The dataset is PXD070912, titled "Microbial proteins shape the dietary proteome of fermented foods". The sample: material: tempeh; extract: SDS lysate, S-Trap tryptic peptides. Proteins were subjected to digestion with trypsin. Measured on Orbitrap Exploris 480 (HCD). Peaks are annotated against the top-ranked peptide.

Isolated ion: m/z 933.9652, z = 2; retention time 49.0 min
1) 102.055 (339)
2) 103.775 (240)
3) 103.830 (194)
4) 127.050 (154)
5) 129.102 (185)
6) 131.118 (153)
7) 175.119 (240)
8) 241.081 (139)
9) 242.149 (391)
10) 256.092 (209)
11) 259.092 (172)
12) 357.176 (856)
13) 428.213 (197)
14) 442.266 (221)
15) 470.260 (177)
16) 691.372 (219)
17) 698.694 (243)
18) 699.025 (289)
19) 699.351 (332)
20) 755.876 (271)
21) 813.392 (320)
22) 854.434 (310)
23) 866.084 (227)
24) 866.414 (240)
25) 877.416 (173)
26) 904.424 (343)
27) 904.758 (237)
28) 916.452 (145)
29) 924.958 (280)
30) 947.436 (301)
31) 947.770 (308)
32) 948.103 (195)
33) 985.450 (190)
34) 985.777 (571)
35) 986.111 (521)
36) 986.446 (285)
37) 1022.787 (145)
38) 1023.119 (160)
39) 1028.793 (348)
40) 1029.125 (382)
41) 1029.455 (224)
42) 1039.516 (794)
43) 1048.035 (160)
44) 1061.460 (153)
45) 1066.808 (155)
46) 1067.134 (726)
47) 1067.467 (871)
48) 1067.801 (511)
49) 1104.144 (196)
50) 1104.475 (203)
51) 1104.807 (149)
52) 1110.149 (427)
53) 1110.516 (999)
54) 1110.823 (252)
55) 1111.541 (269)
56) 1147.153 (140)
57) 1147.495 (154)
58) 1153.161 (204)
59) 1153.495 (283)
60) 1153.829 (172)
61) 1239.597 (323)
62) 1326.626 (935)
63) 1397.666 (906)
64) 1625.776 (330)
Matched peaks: 175.119 -> y1 +R; 691.372 -> y6; 854.434 -> y7 +Y; 1039.516 -> y9 +GQ; 1239.597 -> y11 +EA; 1326.626 -> y12 +S; 1397.666 -> y13 +A; 755.876 -> y14++ +I; 1625.776 -> y15 +D; 813.392 -> y15++; 877.416 -> y16++ +Q; 242.149 -> b2 +LQ; 357.176 -> b3 +D; 470.260 -> b4 +I; 442.266 -> a4; 924.958 -> precursor-H2O++; 428.213 -> int QDIA; 102.055 -> immonium E
What it could be: {"LQDIASEAGQYSTEKAR": "99%"}
Modified residues: none
Formula: C78H127N23O30
Precursor error: +2.1 ppm
Bonds covered: 10 of 16
Observed mass: 1865.916 Da